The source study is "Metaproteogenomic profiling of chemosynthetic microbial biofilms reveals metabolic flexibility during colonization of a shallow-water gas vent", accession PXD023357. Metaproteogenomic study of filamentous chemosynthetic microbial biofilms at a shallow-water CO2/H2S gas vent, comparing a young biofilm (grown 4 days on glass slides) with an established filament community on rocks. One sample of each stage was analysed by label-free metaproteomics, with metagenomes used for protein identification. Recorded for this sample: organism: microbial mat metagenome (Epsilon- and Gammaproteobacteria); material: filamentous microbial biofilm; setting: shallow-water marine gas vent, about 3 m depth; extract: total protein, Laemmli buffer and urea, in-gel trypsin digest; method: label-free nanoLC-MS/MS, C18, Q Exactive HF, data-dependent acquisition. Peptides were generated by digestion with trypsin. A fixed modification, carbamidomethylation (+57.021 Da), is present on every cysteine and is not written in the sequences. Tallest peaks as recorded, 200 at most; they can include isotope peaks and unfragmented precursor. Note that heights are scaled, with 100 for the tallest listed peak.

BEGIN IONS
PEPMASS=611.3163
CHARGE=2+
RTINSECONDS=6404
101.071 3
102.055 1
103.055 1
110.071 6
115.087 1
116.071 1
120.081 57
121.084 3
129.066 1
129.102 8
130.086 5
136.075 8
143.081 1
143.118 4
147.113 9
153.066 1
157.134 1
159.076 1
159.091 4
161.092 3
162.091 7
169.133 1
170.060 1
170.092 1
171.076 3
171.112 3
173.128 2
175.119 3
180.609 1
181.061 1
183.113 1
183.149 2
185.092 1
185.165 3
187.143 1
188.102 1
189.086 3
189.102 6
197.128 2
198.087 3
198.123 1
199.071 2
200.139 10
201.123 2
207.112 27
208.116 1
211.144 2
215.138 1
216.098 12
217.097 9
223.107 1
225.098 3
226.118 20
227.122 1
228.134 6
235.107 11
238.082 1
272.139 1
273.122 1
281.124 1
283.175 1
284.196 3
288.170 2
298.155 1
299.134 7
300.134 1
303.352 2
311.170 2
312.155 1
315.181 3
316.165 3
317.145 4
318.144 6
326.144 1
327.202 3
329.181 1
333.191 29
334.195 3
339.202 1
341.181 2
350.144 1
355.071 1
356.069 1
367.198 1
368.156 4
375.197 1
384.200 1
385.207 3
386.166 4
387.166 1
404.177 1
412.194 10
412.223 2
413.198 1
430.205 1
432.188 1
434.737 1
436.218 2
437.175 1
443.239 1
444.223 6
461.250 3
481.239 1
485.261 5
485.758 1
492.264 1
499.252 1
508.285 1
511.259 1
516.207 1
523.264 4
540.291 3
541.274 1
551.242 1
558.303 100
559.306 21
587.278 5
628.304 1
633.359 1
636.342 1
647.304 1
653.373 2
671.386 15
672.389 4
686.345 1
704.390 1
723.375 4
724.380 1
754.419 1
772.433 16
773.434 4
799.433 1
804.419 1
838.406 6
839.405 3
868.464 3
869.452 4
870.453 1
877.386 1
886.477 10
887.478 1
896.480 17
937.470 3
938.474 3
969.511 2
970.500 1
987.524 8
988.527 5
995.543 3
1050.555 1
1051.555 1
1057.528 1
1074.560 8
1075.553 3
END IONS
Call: FSTNTLPQWK (secure, 99%)
Formula: C57H84N14O16
Error: -0.8 ppm
Cleavages seen: 9 of 9
Neutral mass: 1220.618 Da
Assigned peaks: 147.113 is y1; 333.191 is y2; 461.250 is y3; 558.303 is y4; 671.386 is y5; 772.433 is y6; 886.477 is y7; 987.524 is y8; 1074.560 is y9; 235.107 is b2; 551.242 is b5; 129.102 is y1-18; 130.086 is y1-17; 315.181 is y2-18; 316.165 is y2-17; 443.239 is y3-18; 444.223 is y3-17; 540.291 is y4-18; 541.274 is y4-17; 754.419 is y6-18; 868.464 is y7-18; 869.452 is y7-17; 434.737 is y7-18^2; 969.511 is y8-18; 970.500 is y8-17; 485.261 is y8-18^2; 217.097 is b2-18; 318.144 is b3-18; 432.188 is b4-18; 647.304 is b6-17; 207.112 is a2; 161.092 is ST-28 internal; 171.076 is ST-18 internal; 183.149 is LP-28 internal; 187.143 is TL-28 internal; 188.102 is TN-28 internal; 189.086 is ST internal; 197.128 is TL-18 internal; 198.087 is TN-18 internal; 198.123 is PQ-28 internal; 211.144 is LP internal; 215.138 is TL internal; 216.098 is TN internal; 226.118 is PQ internal; 299.134 is TNT-18 internal; 311.170 is NTL-18 internal; 317.145 is TNT internal; 329.181 is NTL internal; 339.202 is LPQ internal; 404.177 is STNT internal; 412.194 is PQW internal; 101.071 is Q immonium; 120.081 is F immonium; 159.091 is W immonium; 121.084 is F immonium+i; 208.116 is a2+i; 227.122 is PQ internal+i; 300.134 is TNT-18 internal+i; 334.195 is y2+i; 413.198 is PQW internal+i; 485.758 is y8-18^2+i; 559.306 is y4+i; 672.389 is y5+i; 773.434 is y6+i; 870.453 is y7-17+i; 887.478 is y7+i; 988.527 is y8+i